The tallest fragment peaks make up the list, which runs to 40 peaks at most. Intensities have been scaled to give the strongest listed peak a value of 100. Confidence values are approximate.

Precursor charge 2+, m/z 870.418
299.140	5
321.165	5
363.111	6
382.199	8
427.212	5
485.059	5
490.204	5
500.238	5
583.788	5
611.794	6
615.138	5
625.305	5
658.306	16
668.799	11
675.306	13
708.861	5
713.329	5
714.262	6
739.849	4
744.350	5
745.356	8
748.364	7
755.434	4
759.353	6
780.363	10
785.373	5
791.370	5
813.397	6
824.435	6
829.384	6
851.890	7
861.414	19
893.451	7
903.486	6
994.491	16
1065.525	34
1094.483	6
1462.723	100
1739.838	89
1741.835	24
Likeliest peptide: (cam)-GYPNSVATLSTC(cam)SGLR (low)
Assignments:
299.140	5 none
321.165	5 none
363.111	6 none
382.199	8 none
427.212	5 none
485.059	5 none
490.204	5 none
500.238	5 none
583.788	5 none
611.794	6 none
615.138	5 none
625.305	5 none
658.306	16 none
668.799	11 none
675.306	13 b6+
708.861	5 none
713.329	5 none
714.262	6 none
739.849	4 none
744.350	5 none
745.356	8 none
748.364	7 none
755.434	4 none
759.353	6 none
780.363	10 y7+
785.373	5 none
791.370	5 none
813.397	6 y15++
824.435	6 none
829.384	6 b8-H2O+
851.890	7 none
861.414	19 parent-H2O++
893.451	7 y8+
903.486	6 none
994.491	16 y9+
1065.525	34 y10+
1094.483	6 none
1462.723	100 y14+
1739.838	89 parent+
1741.835	24 none

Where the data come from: The sample under study is from Mus musculus. Sample details: method: nanoLC-MS/MS, timsTOF Pro. Peptides were generated by digestion with trypsin.